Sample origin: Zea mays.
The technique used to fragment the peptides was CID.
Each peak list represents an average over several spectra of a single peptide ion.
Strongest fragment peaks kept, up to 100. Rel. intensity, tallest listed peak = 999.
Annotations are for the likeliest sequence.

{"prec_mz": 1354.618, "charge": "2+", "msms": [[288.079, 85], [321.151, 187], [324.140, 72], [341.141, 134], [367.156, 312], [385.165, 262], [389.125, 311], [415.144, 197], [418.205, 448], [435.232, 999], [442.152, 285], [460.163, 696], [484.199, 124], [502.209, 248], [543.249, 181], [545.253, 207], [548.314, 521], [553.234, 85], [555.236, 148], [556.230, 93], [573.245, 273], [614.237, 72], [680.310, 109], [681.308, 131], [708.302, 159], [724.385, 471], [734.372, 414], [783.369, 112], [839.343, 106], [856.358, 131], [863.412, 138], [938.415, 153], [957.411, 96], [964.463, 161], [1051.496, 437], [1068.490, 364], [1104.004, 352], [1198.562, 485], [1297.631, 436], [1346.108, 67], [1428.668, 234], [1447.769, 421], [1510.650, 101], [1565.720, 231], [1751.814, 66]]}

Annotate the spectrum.
435.232 → y3
548.314 → y4
1198.562 → y10
418.205 → y3-17
1051.496 → y9
1297.631 → y11
734.372 → y6
1068.490 → y18^2
1104.004 → y19^2
389.125 → TGDD internal
573.245 → b6
385.165 → PGET internal
502.209 → b5
1428.668 → y12
1565.720 → y13
545.253 → a6
321.151 → y2-17
964.463 → y8
708.302 → PGETWH internal
555.236 → b6-18
863.412 → y7
341.141 → DAPG internal
856.358 → b9
484.199 → b5-18
783.369 → y13^2
1510.650 → b14
957.411 → b10
556.230 → TWHM internal
288.079 → GDD internal
324.140 → WH internal
1346.108 → precursor-17^2
1751.814 → y14

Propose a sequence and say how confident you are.
ITGDDAPGETWHMVFSTEGEIPYR
Reliability: confident
Competing matches: none

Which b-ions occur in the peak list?
b5, b6, b9, b10 and b14.

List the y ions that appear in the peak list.
y3, y4, y6, y7, y8, y9, y10, y11, y12, y13, y14, y18 and y19.